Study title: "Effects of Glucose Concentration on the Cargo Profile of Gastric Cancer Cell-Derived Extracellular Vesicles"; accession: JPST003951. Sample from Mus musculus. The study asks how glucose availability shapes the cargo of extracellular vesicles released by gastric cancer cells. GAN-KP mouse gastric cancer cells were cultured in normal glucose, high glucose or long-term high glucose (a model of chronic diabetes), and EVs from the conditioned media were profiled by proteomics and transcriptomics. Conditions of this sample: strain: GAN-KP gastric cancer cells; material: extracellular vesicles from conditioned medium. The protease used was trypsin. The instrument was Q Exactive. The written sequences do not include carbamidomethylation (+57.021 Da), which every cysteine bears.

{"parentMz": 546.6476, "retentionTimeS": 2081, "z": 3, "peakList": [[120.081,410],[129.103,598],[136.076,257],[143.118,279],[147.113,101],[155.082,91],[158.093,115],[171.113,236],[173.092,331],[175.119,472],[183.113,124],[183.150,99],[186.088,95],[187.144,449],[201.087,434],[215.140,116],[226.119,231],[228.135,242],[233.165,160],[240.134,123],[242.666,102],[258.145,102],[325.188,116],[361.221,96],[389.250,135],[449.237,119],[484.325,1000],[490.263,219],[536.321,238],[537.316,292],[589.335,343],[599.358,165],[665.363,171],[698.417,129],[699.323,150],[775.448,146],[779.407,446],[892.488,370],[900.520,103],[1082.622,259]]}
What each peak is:
m/z 175.119: y1 +R
m/z 484.325: y4 +PLV
m/z 242.666: y4 2+
m/z 599.358: y5 +D
m/z 698.417: y6 +V
m/z 1082.622: y10
m/z 228.135: b2 +LN
m/z 158.093: y1-NH3
Putative IDs:
- LNAEKPSSIVDPLVR, probability 0.90
PTMs: none | Elemental formula: C72H124N20O23 | Calculated monoisotopic mass: 1636.9148 Da | Mass error: +3.8 ppm | Matched intensity: 26% | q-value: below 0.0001 | Protein: 1-phosphatidylinositol 4,5-bisphosphate phosphodiesterase delta-3 (Plcd3, Q8K2J0) | Protein positions: 671-685 | Protein's organism: Mus musculus | Stretches of unproven order: L1-N2, A3-K5, P6-I9, P12-V14